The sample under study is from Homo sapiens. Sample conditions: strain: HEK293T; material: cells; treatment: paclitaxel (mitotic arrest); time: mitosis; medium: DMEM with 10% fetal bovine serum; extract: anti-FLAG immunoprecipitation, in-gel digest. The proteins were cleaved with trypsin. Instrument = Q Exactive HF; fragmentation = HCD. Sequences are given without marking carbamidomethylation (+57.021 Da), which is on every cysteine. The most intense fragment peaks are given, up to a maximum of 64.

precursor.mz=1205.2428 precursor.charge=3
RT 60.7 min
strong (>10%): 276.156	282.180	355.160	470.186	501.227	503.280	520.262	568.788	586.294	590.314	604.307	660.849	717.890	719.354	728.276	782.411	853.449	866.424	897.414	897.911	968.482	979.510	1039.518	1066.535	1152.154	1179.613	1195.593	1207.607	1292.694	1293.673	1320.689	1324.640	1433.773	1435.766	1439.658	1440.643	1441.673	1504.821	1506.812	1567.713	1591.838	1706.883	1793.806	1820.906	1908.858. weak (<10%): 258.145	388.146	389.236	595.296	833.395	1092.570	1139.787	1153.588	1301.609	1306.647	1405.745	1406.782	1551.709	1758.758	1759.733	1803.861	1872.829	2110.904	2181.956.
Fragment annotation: 258.145 is a3 | 276.156 is y2 | 282.180 is int(PAL) | 355.160 is b4-H2O | 388.146 is int(ASND) | 389.236 is y3 | 470.186 is int(DPEQ) | 503.280 is y4 | 520.262 is b11(2+) | 568.788 is b12(2+) | 586.294 is b6 | 590.314 is y5 | 595.296 is b13-H2O(2+) | 604.307 is b13(2+) | 660.849 is b14(2+) | 719.354 is y6 | 728.276 is int(PEQDEE) | 782.411 is b8 | 853.449 is b9 | 866.424 is y7 | 897.414 is y15(2+) | 897.911 is y15(2+) isotope | 968.482 is b10 | 979.510 is y8 | 1039.518 is b11 | 1066.535 is y9 | 1179.613 is a13 | 1195.593 is y10 | 1207.607 is b13 | 1292.694 is a14 | 1320.689 is b14 | 1324.640 is y11 | 1433.773 is b15 | 1439.658 is y12 | 1504.821 is b16 | 1567.713 is y13 | 1591.838 is b17 | 1793.806 is y15 | 1803.861 is b19-NH3 | 1820.906 is b19 | 1908.858 is y16
Top hit: DLGSGRPVADAPALLASNDPEQDEESLFESNIEK (very high)
Mods: none | Formula: C153H241N41O60 | Monoisotopic mass: 3612.7067 Da | Mass error: -0.0 ppm | Explained intensity: 85% | Taxon: Homo sapiens | Order not fixed by the main ion series: D1-R6, P7-V8, P20-E21, E33-K34